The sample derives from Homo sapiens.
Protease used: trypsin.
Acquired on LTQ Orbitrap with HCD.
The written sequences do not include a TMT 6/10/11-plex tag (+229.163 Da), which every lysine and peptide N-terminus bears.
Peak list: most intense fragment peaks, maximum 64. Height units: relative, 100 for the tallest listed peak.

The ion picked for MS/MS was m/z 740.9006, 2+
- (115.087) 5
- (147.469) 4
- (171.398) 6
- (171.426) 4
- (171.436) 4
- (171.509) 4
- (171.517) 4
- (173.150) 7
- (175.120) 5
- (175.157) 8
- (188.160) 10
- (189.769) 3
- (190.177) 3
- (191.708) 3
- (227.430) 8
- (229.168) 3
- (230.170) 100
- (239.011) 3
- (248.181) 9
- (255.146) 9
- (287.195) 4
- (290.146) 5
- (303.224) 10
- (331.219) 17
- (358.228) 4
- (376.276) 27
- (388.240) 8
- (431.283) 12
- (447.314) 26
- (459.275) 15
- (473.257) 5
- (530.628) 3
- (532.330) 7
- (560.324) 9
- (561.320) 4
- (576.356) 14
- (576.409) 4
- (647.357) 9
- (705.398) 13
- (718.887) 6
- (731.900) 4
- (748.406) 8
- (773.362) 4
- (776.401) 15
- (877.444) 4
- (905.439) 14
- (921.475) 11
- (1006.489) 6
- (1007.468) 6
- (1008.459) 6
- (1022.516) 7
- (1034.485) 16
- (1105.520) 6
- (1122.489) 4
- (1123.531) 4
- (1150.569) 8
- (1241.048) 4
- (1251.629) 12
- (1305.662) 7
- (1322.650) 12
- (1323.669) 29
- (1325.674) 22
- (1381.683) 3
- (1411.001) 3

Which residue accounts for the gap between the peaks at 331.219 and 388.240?
The gap amounts to 57.021; the matching residue is glycine (G) at residue mass 57.021.

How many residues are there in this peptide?
Its length is 10 residues.

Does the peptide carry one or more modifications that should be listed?
No modifications to list.

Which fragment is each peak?
cleaved tag	230.170
a1+	303.224
b1+	331.219
y1+	376.276
b2+	388.240
a3+	431.283
y2+	447.314
b3+	459.275
a4+	532.330
b4+	560.324
y3+	576.356
b5+	647.357
y4+	705.398
prec-H2O++	731.900
a6+	748.406
b6+	776.401
a7+	877.444
b7+	905.439
y6+	921.475
a8+	1006.489
y7+	1022.516
b8+	1034.485
b9+	1105.520
y9+	1150.569

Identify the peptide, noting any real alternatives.
TGATSEEEAK, 99%